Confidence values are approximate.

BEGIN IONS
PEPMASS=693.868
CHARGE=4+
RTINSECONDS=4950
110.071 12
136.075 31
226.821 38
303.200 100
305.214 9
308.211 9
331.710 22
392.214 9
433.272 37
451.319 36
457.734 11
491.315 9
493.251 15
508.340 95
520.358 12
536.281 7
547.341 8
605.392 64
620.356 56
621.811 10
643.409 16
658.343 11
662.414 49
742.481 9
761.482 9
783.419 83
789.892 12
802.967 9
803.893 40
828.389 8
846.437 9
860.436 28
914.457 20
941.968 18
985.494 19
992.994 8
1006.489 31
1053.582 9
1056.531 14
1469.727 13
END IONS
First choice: (+304.21)-SVEYMAAQGVEHLYEVGPGK(+304.21) (near certain)
Molecular formula: C112[13C]14H196N26[15N]4O37S; Calculated monoisotopic mass: 2771.4449 Da; Explained intensity: 76%; Cleavages seen: 15 of 19; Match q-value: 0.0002; Stretches of unproven order: S1-V2, Q8-E11
Peaks accounted for:
m/z 451.319: y1
m/z 508.340: y2
m/z 605.392: y3
m/z 303.200: y3++
m/z 662.414: y4
m/z 331.710: y4++
m/z 761.482: y5
m/z 1053.582: y7
m/z 491.315: b2
m/z 620.356: b3
m/z 783.419: b4
m/z 914.457: b5
m/z 985.494: b6
m/z 1056.531: b7
m/z 1469.727: b11
m/z 803.893: b12++
m/z 860.436: b13++
m/z 941.968: b14++
m/z 1006.489: b15++
m/z 110.071: imm H
m/z 136.075: imm Y
m/z 305.214: whole tag

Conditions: The proteins underwent trypsin digestion. Acquired on Orbitrap Fusion Lumos.